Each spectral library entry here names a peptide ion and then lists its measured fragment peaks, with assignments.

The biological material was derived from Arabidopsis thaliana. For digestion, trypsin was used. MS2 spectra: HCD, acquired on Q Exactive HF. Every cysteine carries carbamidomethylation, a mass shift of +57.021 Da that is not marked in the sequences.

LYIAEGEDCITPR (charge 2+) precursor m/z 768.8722
105.266 = 2
127.496 = 3
136.076 = 26 [Imm-Y]
157.133 = 6 [int. IA-CO]
159.092 = 6
175.119 = 4 [y1]
185.129 = 10 [int. IA]
201.087 = 3 [int. AE]
215.139 = 4 [int. IT]
243.135 = 2
249.160 = 69 [a2]
272.171 = 25 [y2]
277.155 = 100 [b2]
302.080 = 5
306.109 = 2
314.172 = 10 [int. IAE]
345.217 = 2
348.192 = 5 [int. YIA]
359.204 = 6
373.219 = 20 [y3]
390.238 = 22 [b3]
429.214 = 2
449.244 = 2
461.278 = 7 [b4]
477.234 = 8 [int. YIAE]
486.308 = 3 [y4]
590.314 = 4 [b5]
630.800 = 3 [y11^2]
646.334 = 11 [y5]
761.362 = 12 [y6]
771.361 = 13
890.402 = 8 [y7]
925.430 = 4
934.429 = 5
947.424 = 48 [y8]
1058.456 = 5 [y9-H2O]
1076.469 = 36 [y9]
1147.504 = 65 [y10]
1260.589 = 29 [y11]
1261.571 = 8
Chance of being right: 99%